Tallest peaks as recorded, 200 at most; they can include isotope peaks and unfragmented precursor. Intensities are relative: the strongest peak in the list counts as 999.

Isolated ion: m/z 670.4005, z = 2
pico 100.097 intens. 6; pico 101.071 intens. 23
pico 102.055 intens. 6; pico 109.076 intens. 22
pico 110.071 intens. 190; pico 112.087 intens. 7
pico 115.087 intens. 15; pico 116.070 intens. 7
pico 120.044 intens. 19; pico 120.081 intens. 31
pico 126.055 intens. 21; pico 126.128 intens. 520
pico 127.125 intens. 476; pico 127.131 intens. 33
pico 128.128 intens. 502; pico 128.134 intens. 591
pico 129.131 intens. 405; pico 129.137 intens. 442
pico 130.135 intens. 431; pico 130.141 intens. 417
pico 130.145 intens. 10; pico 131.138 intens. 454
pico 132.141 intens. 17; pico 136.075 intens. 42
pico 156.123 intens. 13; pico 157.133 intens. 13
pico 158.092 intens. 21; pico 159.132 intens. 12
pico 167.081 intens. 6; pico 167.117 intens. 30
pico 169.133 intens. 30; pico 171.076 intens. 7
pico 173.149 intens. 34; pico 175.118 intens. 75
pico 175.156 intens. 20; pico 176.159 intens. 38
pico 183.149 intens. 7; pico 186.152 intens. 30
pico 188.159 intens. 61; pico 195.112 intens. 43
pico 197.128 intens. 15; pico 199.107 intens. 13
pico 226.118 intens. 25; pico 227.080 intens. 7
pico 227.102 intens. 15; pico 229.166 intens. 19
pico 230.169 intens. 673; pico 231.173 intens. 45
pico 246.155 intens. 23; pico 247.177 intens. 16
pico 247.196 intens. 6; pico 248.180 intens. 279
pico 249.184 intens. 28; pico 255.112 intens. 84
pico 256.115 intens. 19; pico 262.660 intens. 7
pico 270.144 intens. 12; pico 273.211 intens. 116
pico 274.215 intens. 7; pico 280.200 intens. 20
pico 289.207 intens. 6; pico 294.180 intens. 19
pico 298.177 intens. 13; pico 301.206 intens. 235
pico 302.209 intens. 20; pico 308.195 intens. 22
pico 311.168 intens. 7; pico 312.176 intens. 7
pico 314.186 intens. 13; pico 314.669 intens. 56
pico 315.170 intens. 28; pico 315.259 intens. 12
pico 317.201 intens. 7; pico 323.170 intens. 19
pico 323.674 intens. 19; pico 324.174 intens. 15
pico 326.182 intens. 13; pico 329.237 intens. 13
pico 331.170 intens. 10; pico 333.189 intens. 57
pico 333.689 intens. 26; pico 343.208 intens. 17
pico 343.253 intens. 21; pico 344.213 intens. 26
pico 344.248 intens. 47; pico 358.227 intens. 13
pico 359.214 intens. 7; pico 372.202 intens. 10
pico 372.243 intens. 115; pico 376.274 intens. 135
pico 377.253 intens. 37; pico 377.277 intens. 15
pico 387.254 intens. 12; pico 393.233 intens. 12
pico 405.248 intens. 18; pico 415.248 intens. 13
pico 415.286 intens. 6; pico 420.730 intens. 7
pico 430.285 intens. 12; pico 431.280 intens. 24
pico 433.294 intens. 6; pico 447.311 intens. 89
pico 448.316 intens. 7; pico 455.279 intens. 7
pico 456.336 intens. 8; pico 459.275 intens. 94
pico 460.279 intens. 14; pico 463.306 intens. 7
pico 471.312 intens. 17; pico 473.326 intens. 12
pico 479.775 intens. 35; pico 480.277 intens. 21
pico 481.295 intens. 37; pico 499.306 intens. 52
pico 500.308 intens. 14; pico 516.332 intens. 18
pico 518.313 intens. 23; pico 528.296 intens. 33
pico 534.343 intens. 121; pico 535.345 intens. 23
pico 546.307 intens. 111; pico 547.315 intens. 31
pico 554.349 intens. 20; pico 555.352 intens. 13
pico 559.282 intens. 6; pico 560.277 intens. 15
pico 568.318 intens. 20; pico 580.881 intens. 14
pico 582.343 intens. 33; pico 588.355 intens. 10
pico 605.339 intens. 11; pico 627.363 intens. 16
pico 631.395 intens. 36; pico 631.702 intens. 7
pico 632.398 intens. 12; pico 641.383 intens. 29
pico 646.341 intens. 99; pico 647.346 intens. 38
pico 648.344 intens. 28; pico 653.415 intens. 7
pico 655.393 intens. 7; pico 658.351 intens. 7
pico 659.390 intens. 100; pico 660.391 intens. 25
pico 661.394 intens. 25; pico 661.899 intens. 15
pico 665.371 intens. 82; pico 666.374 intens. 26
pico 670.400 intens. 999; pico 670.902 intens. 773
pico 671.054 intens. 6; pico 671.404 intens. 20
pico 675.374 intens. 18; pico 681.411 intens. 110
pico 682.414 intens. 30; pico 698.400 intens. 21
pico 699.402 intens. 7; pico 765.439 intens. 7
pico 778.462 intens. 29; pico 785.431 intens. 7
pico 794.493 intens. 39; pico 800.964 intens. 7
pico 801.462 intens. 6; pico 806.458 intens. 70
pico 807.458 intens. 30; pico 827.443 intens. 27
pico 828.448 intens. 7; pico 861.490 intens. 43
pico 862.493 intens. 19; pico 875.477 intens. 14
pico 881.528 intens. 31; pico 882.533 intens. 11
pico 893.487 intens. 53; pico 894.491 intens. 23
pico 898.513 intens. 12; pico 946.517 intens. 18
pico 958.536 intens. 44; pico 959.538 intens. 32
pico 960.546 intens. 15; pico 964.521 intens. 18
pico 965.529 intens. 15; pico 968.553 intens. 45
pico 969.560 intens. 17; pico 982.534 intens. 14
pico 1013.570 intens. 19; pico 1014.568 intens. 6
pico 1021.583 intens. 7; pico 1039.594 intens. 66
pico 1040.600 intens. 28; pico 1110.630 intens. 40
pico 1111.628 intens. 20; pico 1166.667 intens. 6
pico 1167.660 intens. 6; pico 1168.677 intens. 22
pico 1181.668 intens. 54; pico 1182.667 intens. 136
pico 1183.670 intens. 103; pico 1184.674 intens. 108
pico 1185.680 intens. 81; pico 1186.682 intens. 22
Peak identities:
| m/z | ion |
|---|---|
| 376.274 | y1 +K[TMT6plex] |
| 447.311 | y2 +A |
| 534.343 | y3 +S |
| 681.411 | y4 +F |
| 794.493 | y5 +L |
| 881.528 | y6 +S |
| 968.553 | y7 +S |
| 1039.594 | y8 +A |
| 301.206 | b1 +[TMT6plex]-A |
| 372.243 | b2 +A |
| 459.275 | b3 +S |
| 546.307 | b4 +S |
| 659.390 | b5 +L |
| 806.458 | b6 +F |
| 893.487 | b7 +S |
| 964.521 | b8 +A |
| 430.285 | y2-NH3 |
| 516.332 | y3-H2O |
| 1021.583 | y8-H2O |
| 528.296 | b4-H2O |
| 641.383 | b5-H2O |
| 875.477 | b7-H2O |
| 946.517 | b8-H2O |
| 273.211 | a1 |
| 344.248 | a2 |
| 431.280 | a3 |
| 518.313 | a4 |
| 631.395 | a5 |
| 778.462 | a6 |
| 670.400 | precursor^2 |
| 120.081 | imm F |
| 230.169 | whole tag |
| 126.128 | reporter ion |
| 127.125 | reporter ion |
| 127.131 | reporter ion |
| 128.128 | reporter ion |
| 128.134 | reporter ion |
| 129.131 | reporter ion |
| 129.137 | reporter ion |
| 130.135 | reporter ion |
| 130.141 | reporter ion |
| 130.145 | reporter ion |
| 131.138 | reporter ion |
| 132.141 | reporter ion+i |
| 231.173 | whole tag+i |
| 274.215 | a1+i |
| 302.209 | b1+i |
| 377.277 | y1+i |
| 448.316 | y2+i |
| 460.279 | b3+i |
| 535.345 | y3+i |
| 547.315 | b4+i |
| 632.398 | a5+i |
| 660.391 | b5+i |
| 670.902 | precursor^2+i |
| 671.404 | precursor^2+2i |
| 682.414 | y4+i |
| 807.458 | b6+i |
| 882.533 | y6+i |
| 894.491 | b7+i |
| 965.529 | b8+i |
| 969.560 | y7+i |
| 1040.600 | y8+i |
Top hit: [TMT6plex]-AASSLFSAK[TMT6plex] (99%)
Chemical formula: C55[13C]8H104N12[15N]2O17
Monoisotopic mass: 1338.7913 Da
Share of listed intensity explained: 72%
Organism: Mus musculus
Precursor neutral mass: 1338.786 Da
Residues whose order the peaks leave open: none

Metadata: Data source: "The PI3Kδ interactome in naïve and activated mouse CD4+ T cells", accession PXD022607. Taxon: Mus musculus. Sample conditions: material: CD4+ T cell blasts; extract: streptavidin affinity purification; mixed: p110δ-AviTag vs control pull-down, unstimulated vs TCR-stimulated. Protease: trypsin. MS/MS on Q Exactive Plus, fragmentation by HCD.